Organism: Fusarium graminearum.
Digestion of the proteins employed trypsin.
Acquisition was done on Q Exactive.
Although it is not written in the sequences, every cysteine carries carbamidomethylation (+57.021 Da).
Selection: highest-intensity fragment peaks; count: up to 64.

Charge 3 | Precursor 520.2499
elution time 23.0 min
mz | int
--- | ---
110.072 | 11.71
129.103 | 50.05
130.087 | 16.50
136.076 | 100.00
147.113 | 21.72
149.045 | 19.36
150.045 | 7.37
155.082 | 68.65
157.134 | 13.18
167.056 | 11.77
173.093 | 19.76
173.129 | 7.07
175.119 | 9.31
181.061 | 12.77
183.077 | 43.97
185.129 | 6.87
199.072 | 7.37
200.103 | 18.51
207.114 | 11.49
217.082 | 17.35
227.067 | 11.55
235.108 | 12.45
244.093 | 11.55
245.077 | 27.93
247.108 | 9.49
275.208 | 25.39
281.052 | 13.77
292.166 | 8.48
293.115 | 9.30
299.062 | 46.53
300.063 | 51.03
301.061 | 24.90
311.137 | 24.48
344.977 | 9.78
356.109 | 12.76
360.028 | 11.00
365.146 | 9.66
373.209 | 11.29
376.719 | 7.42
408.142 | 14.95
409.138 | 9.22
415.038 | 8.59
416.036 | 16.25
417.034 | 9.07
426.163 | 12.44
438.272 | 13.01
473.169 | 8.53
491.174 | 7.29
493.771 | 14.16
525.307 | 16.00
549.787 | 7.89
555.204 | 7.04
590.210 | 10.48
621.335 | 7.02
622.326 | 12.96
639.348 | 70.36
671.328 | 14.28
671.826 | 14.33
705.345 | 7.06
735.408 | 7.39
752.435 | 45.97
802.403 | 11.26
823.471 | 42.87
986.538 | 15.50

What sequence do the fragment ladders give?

Precursor m/z 520.2499, charge 3+, neutral mass 1557.728 Da.

y series, C-terminal end first, starting from the mass of water plus a proton (19.018):
y1 147.113: +128.095 = K
y2 275.208: +128.095 = K
y3 438.272: +163.064 = Y
y4 525.307: +87.035 = S
y5 639.348: +114.041 = N
y6 752.435: +113.087 = L/I
y7 823.471: +71.036 = A
y8 986.538: +163.067 = Y
From the last y ion up to MH+: 572.20 = a gap (residues unknown)

These steps get as far as [572.20]YALNSYKK, leaving the gaps open. Each L may be isoleucine.

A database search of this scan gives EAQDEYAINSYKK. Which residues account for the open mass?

EAQDE weighs 572.208, for the gap of 572.20.
Total: 1557.731 Da calculated, 1557.728 Da from the precursor.

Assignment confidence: secure
Peaks accounted for:
129.103	y(1)-H2O
130.087	y(1)-NH3
136.076	Y immonium
147.113	y(1)
157.134	internal AI-CO
173.093	a(2)
183.077	b(2)-H2O
185.129	internal AI
200.103	internal AQ
207.114	internal YA-CO
217.082	internal DE-CO
227.067	internal DE-H2O
235.108	internal YA
244.093	internal QD
245.077	internal DE
275.208	y(2)
292.166	internal YK
293.115	internal EY
311.137	b(3)-H2O
365.146	internal NSY
376.719	y(6)(2+)
408.142	internal DEY
426.163	b(4)-H2O
438.272	y(3)
493.771	y(8)(2+)
525.307	y(4)
549.787	y(9)-NH3(2+)
555.204	b(5)-H2O
621.335	y(5)-H2O
622.326	y(5)-NH3
639.348	y(5)
671.328	y(11)-NH3(2+)
671.826	y(11)-NH3(2+) 13C
735.408	y(6)-NH3
752.435	y(6)
823.471	y(7)
986.538	y(8)